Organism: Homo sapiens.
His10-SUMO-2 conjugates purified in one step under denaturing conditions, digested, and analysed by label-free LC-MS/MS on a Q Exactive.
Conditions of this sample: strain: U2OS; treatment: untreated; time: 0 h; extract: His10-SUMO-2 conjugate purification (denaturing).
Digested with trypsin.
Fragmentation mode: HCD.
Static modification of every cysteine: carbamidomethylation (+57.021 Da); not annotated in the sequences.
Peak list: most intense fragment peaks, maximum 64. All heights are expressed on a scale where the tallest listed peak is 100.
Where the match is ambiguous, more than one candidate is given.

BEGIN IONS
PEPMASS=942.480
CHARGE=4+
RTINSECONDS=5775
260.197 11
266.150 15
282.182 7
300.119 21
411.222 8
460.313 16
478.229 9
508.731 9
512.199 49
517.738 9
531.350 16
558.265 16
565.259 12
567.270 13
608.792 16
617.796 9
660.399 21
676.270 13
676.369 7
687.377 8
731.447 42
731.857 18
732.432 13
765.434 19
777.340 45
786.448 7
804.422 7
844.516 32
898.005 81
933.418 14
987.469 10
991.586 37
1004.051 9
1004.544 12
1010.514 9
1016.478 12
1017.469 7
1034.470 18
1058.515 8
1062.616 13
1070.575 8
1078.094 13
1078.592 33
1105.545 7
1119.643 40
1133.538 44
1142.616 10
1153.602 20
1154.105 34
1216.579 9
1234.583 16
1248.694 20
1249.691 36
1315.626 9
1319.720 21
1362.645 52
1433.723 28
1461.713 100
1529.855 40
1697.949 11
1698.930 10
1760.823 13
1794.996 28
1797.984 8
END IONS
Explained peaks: 260.20 = y2, 460.31 = y4, 531.35 = y5, 660.40 = y6, 844.52 = y8, 991.59 = y9, 1062.62 = y10, 1119.64 = y11, 1248.69 = y12, 1319.72 = y13, 1529.86 = y15, 765.43 = y15²⁺, 1697.95 = y17, 1795.00 = y18, 898.01 = y18²⁺, 1004.05 = y20²⁺, 1153.60 = y23²⁺, 676.27 = b6, 933.42 = b8, 1034.47 = b9, 517.74 = b9²⁺, 1133.54 = b10, 567.27 = b10²⁺, 1234.58 = b11, 617.80 = b11²⁺, 1362.65 = b12, 1461.71 = b13, 1760.82 = b16, 508.73 = b9-H2O²⁺, 558.27 = b10-H2O²⁺, 1216.58 = b11-H2O, 608.79 = b11-H2O²⁺, 1315.63 = b25-H2O²⁺, 1105.55 = a10, 1433.72 = a13, 266.15 = PPA internal, 282.18 = APL internal, 300.12 = PSD internal, 411.22 = PLAE internal, 478.23 = PDPPA internal, 512.20 = PSDPD internal, 1004.54 = y20²⁺ M+1, 1154.11 = y23²⁺ M+1
Possible identities:
- [Carbamyl]-TSCGNITRTVTQVPSDPDPPAPLAEGAFLAEASLLK | confident
Modifications: carbamylation on the N-terminus
Formula: C163H264N44O56S
Share of listed intensity explained: 75%
Cleavages seen: 21 of 35
Source protein: Zinc finger protein 687 (ZNF687, Q8N1G0)
Protein positions: 337-372
Species: Homo sapiens